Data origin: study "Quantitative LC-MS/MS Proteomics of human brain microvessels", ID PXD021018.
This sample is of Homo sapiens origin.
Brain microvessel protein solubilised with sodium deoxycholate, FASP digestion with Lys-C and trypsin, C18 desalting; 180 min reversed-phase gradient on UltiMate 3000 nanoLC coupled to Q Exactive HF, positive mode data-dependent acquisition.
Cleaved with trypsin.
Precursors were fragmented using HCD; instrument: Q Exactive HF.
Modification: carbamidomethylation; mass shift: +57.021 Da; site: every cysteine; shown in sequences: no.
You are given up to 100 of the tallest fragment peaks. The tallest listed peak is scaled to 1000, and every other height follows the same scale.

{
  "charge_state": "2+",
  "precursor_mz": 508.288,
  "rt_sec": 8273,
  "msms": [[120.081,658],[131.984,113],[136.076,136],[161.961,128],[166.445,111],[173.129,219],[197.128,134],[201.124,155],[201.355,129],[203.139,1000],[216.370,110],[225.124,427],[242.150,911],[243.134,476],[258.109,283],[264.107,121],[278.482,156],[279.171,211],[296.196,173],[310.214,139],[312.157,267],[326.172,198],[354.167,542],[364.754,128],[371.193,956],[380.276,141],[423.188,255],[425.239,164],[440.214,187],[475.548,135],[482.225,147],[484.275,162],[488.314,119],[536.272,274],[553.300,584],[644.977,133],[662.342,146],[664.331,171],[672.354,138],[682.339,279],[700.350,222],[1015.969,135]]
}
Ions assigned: 203.139 y2 +IA | 242.150 b2 +LQ | 371.193 b3 +E | 484.275 b4 +L | 700.350 b6 +ES | 225.124 b2-NH3 | 354.167 b3-NH3 | 682.339 b6-H2O | 672.354 a6
Top hit: LQELESLIA
Match confidence: high, 99%
Not ruled out: -
Modified residues: none
Molecular formula: C45H78N10O16
Monoisotopic mass: 1014.5597 Da
Cleavages seen: 5 of 8
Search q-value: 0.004
Protein match: Laminin subunit gamma-1 (LAMC1, P11047)
Precursor neutral mass: 1014.561 Da
Order not fixed by the main ion series: L1-Q2, E5-S6, I8-A9